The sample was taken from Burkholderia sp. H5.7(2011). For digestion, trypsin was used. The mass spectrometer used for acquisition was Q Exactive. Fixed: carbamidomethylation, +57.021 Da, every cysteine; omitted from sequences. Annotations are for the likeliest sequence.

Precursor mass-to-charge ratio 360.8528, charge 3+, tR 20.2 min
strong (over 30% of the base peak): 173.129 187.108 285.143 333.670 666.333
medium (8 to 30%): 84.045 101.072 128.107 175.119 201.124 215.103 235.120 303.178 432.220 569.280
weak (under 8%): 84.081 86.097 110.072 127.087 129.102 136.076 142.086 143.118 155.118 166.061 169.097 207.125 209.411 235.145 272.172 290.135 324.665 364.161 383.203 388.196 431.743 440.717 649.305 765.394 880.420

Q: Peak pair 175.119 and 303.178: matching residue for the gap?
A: Gap 128.059: glutamine (Q), residue mass 128.059.

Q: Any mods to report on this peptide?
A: Negative.

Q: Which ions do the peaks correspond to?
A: 175.119 y1+ +R, 303.178 y2+ +Q, 432.220 y3+ +E, 569.280 y4+ +H, 285.143 y4++, 666.333 y5+ +P, 333.670 y5++, 765.394 y6+ +V, 383.203 y6++, 880.420 y7+ +D, 440.717 y7++, 201.124 b2+ +TV, 649.305 y5-NH3+, 324.665 y5-H2O++, 173.129 a2+, 187.108 internal VD-CO, 207.125 internal PH-CO, 215.103 internal VD, 235.120 internal PH, 364.161 internal PHE, 84.045 immonium E-H2O, 101.072 immonium Q, 110.072 immonium H

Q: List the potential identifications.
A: TVDVPHEQR
Confidence in the match: 0.99

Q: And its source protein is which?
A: Phosphoenolpyruvate synthase (DPR02_25205, A0AAQ0JHV1, Burkholderia cepacia), residues 285 to 293 (other genes whose proteins hold it: 13).